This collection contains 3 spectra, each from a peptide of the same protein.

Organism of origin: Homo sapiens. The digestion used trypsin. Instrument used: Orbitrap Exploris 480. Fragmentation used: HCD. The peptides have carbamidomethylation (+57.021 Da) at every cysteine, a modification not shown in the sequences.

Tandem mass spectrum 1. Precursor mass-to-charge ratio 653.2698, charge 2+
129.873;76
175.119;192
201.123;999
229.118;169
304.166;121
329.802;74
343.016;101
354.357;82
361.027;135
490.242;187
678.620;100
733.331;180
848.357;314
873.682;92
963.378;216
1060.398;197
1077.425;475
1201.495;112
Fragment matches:
175.119 y1
304.166 y2
490.242 y3
733.331 y5
848.357 y6
963.378 y7
1077.425 y8
229.118 b2
1060.398 y8-NH3
201.123 a2
What it could be:
1) DLNDDNEWER (secure)

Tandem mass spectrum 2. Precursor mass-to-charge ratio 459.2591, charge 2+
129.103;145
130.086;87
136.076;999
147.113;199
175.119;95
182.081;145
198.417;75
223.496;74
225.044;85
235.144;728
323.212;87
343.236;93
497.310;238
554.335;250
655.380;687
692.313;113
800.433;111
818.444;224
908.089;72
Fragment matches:
147.113 y1
343.236 y3
497.310 y5
554.335 y6
655.380 y7
818.444 y8
129.103 y1-H2O
130.086 y1-NH3
800.433 y8-H2O
235.144 a2
136.076 Y immonium
What it could be:
1) VYTGPGPVK (secure)

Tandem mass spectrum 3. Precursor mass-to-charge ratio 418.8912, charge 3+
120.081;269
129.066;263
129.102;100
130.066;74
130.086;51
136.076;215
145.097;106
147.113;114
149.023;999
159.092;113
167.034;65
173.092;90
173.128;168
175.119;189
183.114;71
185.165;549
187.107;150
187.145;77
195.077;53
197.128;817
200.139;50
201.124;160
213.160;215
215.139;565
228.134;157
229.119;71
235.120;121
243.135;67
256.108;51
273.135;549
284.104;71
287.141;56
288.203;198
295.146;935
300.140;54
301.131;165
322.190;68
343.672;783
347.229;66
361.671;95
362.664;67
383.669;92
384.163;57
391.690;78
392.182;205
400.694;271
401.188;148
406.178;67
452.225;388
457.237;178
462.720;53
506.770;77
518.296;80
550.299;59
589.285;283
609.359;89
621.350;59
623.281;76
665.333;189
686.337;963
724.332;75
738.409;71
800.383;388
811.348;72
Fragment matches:
175.119 y1
452.225 y3
589.285 y4
295.146 y4²⁺
686.337 y5
343.672 y5²⁺
800.383 y6
400.694 y6²⁺
457.237 y7²⁺
506.770 y8²⁺
243.135 b2
392.182 y6-NH3²⁺
215.139 a2
185.165 int(IV-CO)
200.139 int(IN-CO)
213.160 int(IV)
228.134 int(IN)
235.120 int(PH)
273.135 int(HY-CO)
301.131 int(HY)
136.076 Y immonium
What it could be:
1) EIVINPHYNR (secure)

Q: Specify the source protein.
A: Enteropeptidase (TMPRSS15, P98073).

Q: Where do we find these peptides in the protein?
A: DLNDDNEWER (359-368), VYTGPGPVK (595-603), EIVINPHYNR (861-870).

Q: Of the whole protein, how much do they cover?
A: covered=29; length=1019 residues; coverage=3%